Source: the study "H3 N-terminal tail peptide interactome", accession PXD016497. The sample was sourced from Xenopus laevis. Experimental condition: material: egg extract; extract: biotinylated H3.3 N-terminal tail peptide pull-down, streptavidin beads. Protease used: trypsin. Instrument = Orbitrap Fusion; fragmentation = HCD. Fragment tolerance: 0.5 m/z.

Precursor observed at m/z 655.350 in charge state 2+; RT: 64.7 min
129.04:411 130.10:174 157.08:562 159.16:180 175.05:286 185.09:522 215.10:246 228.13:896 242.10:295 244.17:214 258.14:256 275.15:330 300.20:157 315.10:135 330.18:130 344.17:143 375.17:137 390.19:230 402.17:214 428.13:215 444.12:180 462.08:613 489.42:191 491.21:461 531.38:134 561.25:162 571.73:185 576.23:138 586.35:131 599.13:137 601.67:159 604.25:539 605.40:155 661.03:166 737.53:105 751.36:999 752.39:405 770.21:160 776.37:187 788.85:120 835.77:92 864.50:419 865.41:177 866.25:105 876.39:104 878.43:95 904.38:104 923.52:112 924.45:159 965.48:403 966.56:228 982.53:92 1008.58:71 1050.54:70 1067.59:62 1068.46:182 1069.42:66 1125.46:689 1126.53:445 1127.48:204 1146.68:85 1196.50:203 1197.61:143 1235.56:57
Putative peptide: LAGCTLFITGASR (confidence 99%)
Elemental formula: C57H96N16O17S | Calculated mass: 1308.6860 Da | Backbone bonds with an ion: 10 of 12 | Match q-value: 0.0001 | Species: Xenopus laevis | Order not fixed by the main ion series: G10-S12
Fragment matches: 175.05 [y1+] | 390.19 [y4+] | 491.21 [y5+] | 604.25 [y6+] | 751.36 [y7+] | 864.50 [y8+] | 965.48 [y9+] | 1068.46 [y10+] | 1125.46 [y11+] | 1196.50 [y12+] | 185.09 [b2+] | 242.10 [b3+] | 244.17 [y2-H2O+] | 315.10 [y3-H2O+] | 1050.54 [y10-H2O+] | 428.13 [b5-H2O+] | 157.08 [a2+ or y1-H2O+] | 605.40 [y6+ 13C] | 752.39 [y7+ 13C] | 865.41 [y8+ 13C] | 966.56 [y9+ 13C] | 1069.42 [y10+ 13C] | 1126.53 [y11+ 13C] | 1197.61 [y12+ 13C]